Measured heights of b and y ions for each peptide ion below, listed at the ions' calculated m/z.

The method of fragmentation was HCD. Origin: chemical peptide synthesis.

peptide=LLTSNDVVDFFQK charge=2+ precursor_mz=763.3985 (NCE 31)
147.113 17 y1
227.175 88 b2
275.171 27 y2
328.223 19 b3
422.240 45 y3
569.308 66 y4
644.325 4 b6
650.314 3 y11^2
684.335 73 y5
743.393 2 b7
783.404 96 y6
882.472 47 y7
957.489 2 b9
997.499 41 y8
1111.542 44 y9
1198.574 58 y10
1299.622 100 y11
1412.706 6 y12

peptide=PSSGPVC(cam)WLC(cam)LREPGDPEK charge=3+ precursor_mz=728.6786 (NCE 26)
147.113 10 y1
185.092 24 b2
272.124 7 b3
329.146 10 b4
373.208 100 y3
525.267 3 b6
642.309 10 y6
750.369 7 y12^2
771.863 7 b13^2
830.385 17 y13^2
906.414 62 b16^2
928.445 28 y15^2
956.956 17 y16^2
1000.472 41 y17^2
1019.461 3 b18^2
1043.988 31 y18^2

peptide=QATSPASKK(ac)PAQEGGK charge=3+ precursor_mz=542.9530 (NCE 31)
147.113 3 y1
200.103 7 b2
204.134 3 y2
261.156 9 y3
301.151 2 b3
343.677 14 y7^2
390.198 6 y4
428.730 10 y8^2
471.256 2 b9^2
492.777 6 y9^2
518.257 6 y5
536.293 20 y10^2
571.812 13 y11^2
589.294 8 y6
620.338 97 y12^2
663.854 21 y13^2
686.347 100 y7
714.378 27 y14^2
740.873 2 b15^2
749.897 8 y15^2
771.400 10 b8
856.452 18 y8
984.547 3 y9
1071.579 5 y10
1142.616 2 y11

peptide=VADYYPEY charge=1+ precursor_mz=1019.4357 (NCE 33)
171.113 7 b2
182.081 2 y1
286.140 53 b3
311.124 10 y2
408.177 100 y3
449.203 17 b4
571.240 14 y4
612.266 6 b5

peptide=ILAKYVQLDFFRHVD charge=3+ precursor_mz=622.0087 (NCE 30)
134.045 12 y1
227.175 39 b2
233.113 18 y2
298.213 7 b3
370.172 8 y3
410.709 20 y6^2
524.764 6 y8^2
526.273 8 y4
588.793 6 y9^2
589.371 6 b5
638.328 13 y10^2
673.342 19 y5
688.439 7 b6
719.859 24 y11^2
747.927 7 b12^2
783.907 24 y12^2
816.456 42 b13^2
819.425 100 y13^2
820.410 79 y6
875.967 23 y14^2
935.437 37 y7
1044.609 7 b9
1048.521 20 y8
1176.580 12 y9
1275.648 8 y10
1438.711 4 y11

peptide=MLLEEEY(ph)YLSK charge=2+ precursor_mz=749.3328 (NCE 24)
147.113 25 y1
245.132 100 b2
358.216 37 b3
487.258 27 b4
627.271 86 y9^2
683.813 24 y10^2
753.322 30 y5
882.365 13 y6
1011.407 82 y7
1140.450 74 y8
1253.534 97 y9

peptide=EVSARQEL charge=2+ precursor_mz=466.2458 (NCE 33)
132.102 11 y1
229.118 4 b2
543.289 4 b5
545.304 11 y4
616.341 15 y5
671.347 31 b6
703.373 100 y6
800.390 2 b7
802.442 3 y7

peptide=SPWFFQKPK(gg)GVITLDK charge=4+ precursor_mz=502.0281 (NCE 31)
147.113 18 y1
185.092 19 b2
188.116 1 y3^2
238.639 8 y4^2
262.140 40 y2
295.181 9 y5^2
371.171 21 b3
375.224 29 y3
476.271 100 y4
496.624 1 y12^3
518.240 17 b4
542.822 15 y9^2
589.356 36 y5
606.869 9 y10^2
607.673 2 y14^3
630.830 3 b9^2
640.024 4 y15^3
665.308 7 b5
670.898 3 y11^2
688.424 3 y6
708.875 17 b11^2
744.433 9 y12^2
745.445 7 y7
765.417 2 b12^2
793.367 4 b6
817.967 7 y13^2
911.007 1 y14^2
921.462 1 b7
1084.636 3 y9

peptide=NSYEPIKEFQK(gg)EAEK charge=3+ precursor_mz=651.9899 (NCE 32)
147.113 8 y1
202.082 18 b2
276.155 5 y2
347.193 9 y3
365.146 13 b3
476.235 7 y4
494.188 2 b4
497.254 1 y7^2
625.822 26 y9^2
682.364 8 y10^2
718.373 14 y5
730.891 100 y11^2
795.412 16 y12^2
846.432 8 y6
876.944 20 y13^2
920.460 10 y14^2
961.463 2 b8
993.500 18 y7
1122.543 20 y8
1250.638 15 y9
1363.722 2 y10
1460.774 5 y11

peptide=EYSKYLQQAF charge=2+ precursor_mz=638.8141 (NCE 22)
166.086 100 y1
237.123 91 y2
293.113 28 b2
365.182 50 y3
380.145 6 b3
456.727 8 b7^2
493.241 35 y4
508.240 9 b4
520.756 84 b8^2
556.275 77 b9^2
574.293 2 y9^2
606.325 8 y5
671.304 11 b5
769.388 10 y6
784.388 41 b6
897.483 12 y7
912.446 55 b7
984.515 69 y8
1040.505 51 b8
1111.542 32 b9

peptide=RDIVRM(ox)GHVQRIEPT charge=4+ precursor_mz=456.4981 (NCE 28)
120.066 12 y1
217.118 34 y2
272.135 6 b2
327.840 7 b8^3
360.863 1 b9^3
385.219 2 b3
394.216 1 b6^2
403.549 1 b10^3
421.740 4 y7^2
422.727 2 b7^2
455.582 11 b11^3
491.256 34 b8^2
493.277 4 b12^3
517.952 7 y13^3
536.291 100 b13^3
540.790 2 b9^2
568.642 4 b14^3
615.346 3 y5
743.405 9 y6
842.473 3 y7